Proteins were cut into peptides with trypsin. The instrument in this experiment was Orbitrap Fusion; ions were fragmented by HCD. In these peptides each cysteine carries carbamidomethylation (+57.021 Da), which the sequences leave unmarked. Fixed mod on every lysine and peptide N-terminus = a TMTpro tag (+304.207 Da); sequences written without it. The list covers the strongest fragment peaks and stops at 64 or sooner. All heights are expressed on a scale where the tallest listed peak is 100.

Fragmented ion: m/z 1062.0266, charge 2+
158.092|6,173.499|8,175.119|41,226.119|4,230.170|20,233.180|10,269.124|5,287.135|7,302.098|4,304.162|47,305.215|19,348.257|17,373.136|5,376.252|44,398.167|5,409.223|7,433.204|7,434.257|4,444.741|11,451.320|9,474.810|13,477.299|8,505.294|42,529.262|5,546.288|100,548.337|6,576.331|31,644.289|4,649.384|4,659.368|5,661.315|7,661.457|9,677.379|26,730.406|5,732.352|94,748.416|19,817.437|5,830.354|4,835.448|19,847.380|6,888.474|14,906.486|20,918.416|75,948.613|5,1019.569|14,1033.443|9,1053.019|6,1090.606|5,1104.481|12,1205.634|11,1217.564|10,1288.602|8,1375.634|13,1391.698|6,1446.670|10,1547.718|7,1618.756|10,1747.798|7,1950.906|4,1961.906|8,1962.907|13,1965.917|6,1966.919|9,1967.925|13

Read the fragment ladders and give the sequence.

The precursor sits at m/z 1062.0266 with charge 2+, so the neutral mass is 2122.039 Da.

Starting from water plus a proton (19.018), the y series reads from the C-terminus:
y1 175.119: +156.101 = R
y2 304.162: +129.043 = E
y3 433.204: +129.042 = E
y4 546.288: +113.084 = L/I
y5 661.315: +115.027 = D
y6 732.352: +71.037 = A
y7 847.380: +115.028 = D
y8 918.416: +71.036 = A
y9 1033.443: +115.027 = D
y10 1104.481: +71.038 = A
y11 1217.564: +113.083 = L/I
y12 1288.602: +71.038 = A
y13 1375.634: +87.032 = S
y14 1446.670: +71.036 = A
y15 1547.718: +101.048 = T
y16 1618.756: +71.038 = A
y17 1747.798: +129.042 = E
Delta (MH+ - last y): 375.25 = A with the terminal +304.21

b-ion ladder, read starting at the N-terminus, from a single proton (1.007):
b1 376.252: +375.245 = A with the terminal +304.21
b2 505.294: +129.042 = E
b3 576.331: +71.037 = A
b4 677.379: +101.048 = T
b5 748.416: +71.037 = A
b6 835.448: +87.032 = S
b7 906.486: +71.038 = A
b8 1019.569: +113.083 = L/I
b9 1090.606: +71.037 = A
b10 1205.634: +115.028 = D
b? 1391.698: +186.064 = a mass that would fit W, or A + D, or E + G

The peptide assignment is AEATASALADADADLEER, for which the calculated mass is 2122.035 Da. These steps cannot tell L from I.

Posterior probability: 99%
Fragment ions:
m/z 158.092: y1-NH3
m/z 175.119: y1
m/z 287.135: y2-NH3
m/z 302.098: internal DAD
m/z 304.162: y2
m/z 305.215: cleaved tag
m/z 348.257: a1
m/z 373.136: internal ADAD
m/z 376.252: b1
m/z 433.204: y3
m/z 477.299: a2
m/z 505.294: b2
m/z 529.262: y4-NH3
m/z 546.288: y4
m/z 548.337: a3
m/z 576.331: b3
m/z 644.289: y5-NH3
m/z 649.384: a4
m/z 659.368: b4-H2O
m/z 661.315: y5
m/z 677.379: b4
m/z 730.406: b5-H2O
m/z 732.352: y6
m/z 748.416: b5
m/z 817.437: b6-H2O
m/z 830.354: y7-NH3
m/z 835.448: b6
m/z 847.380: y7
m/z 888.474: b7-H2O
m/z 906.486: b7
m/z 918.416: y8
m/z 1019.569: b8
m/z 1033.443: y9
m/z 1053.019: precursor-H2O(2+)
m/z 1090.606: b9
m/z 1104.481: y10
m/z 1205.634: b10
m/z 1217.564: y11
m/z 1288.602: y12
m/z 1375.634: y13
m/z 1391.698: b12
m/z 1446.670: y14
m/z 1547.718: y15
m/z 1618.756: y16
m/z 1747.798: y17